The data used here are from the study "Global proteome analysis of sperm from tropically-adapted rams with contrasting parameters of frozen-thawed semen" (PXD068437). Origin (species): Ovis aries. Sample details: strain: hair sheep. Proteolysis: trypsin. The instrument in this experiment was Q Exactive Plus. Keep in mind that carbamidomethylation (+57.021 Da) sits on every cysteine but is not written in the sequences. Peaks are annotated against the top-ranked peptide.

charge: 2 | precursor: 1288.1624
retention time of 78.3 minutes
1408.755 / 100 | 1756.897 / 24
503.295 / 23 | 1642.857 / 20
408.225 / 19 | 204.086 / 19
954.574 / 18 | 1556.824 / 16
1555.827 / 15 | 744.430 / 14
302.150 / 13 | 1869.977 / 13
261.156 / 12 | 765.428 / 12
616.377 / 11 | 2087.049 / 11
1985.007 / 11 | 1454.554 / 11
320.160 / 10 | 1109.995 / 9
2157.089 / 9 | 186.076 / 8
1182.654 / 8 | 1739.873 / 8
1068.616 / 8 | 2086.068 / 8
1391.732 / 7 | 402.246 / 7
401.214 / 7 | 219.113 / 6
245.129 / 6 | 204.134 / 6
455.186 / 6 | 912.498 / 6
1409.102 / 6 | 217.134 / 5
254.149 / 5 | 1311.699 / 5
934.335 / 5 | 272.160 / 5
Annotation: 402.246 y3, 503.295 y4, 616.377 y5, 744.430 y6, 954.574 y8, 1068.616 y9, 1182.654 y10, 1311.699 y11, 1408.755 y12, 1555.827 y13, 1642.857 y14, 1756.897 y15, 1869.977 y16, 1985.007 y17, 2086.068 y18, 2157.089 y19, 219.113 b2, 320.160 b3, 1391.732 y12-NH3, 1739.873 y15-NH3, 302.150 b3-H2O, 401.214 b4-H2O, 217.134 int. FP-CO, 245.129 int. FP, 254.149 int. ATV-H2O, 272.160 int. ATV, 455.186 int. PENN, 1556.824 y13 isotope
Proposed peptide: FATVATDLNSFPENNPIQITVQR
Confidence: very high
Calculated mass: 2574.3078 Da; Error: +0.9 ppm; Intensity explained: 76%; Neutral mass: 2574.310 Da